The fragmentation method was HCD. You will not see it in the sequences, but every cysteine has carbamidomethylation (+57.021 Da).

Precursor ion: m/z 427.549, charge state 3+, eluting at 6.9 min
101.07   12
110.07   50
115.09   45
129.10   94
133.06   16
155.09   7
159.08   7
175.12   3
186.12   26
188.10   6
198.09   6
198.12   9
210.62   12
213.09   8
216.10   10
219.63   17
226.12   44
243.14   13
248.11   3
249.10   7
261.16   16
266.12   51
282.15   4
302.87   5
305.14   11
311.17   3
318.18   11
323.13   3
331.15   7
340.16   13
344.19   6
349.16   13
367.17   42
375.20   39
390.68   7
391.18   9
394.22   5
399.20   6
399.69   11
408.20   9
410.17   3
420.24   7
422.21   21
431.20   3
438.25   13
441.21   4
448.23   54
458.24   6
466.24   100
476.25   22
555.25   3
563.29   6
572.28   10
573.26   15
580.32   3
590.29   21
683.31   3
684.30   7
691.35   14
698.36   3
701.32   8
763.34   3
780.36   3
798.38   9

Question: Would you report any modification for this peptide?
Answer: Modifications to report: none.

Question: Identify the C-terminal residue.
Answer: Asparagine [N].

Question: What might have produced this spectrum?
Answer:
1) HQTVPQNTGGKN	confident, 99%

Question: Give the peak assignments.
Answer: y1 +N (133.06), y2 +K (261.16), y3 +G (318.18), y4 +G (375.20), y4^2 (188.10), y5 +T (476.25), y6 +N (590.29), y8^2 +PQ (408.20), b2 +HQ (266.12), b3 +T (367.17), b4 +V (466.24), b5 +P (563.29), b5^2 (282.15), b6 +Q (691.35), y2-H2O (243.14), y5-H2O (458.24), y6-H2O (572.28), y6-NH3 (573.26), y7-NH3 (701.32), y8-NH3 (798.38), y8-H2O^2 (399.20), y8-NH3^2 (399.69), b2-H2O (248.11), b2-NH3 (249.10), b3-H2O (349.16), b4-H2O (448.23), a4 (438.25), TG internal (159.08), GK internal (186.12), NT-H2O internal (198.09), PQ-CO internal (198.12), NT internal (216.10), PQ internal (226.12), PQN internal (340.16), TGGK internal (344.19), PQNT internal (441.21), PQNTGG internal (555.25), imm Q (101.07), imm H (110.07)

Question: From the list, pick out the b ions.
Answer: b2, b3, b4, b5 and b6.

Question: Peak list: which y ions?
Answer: y1, y2, y3, y4, y5, y6 and y8.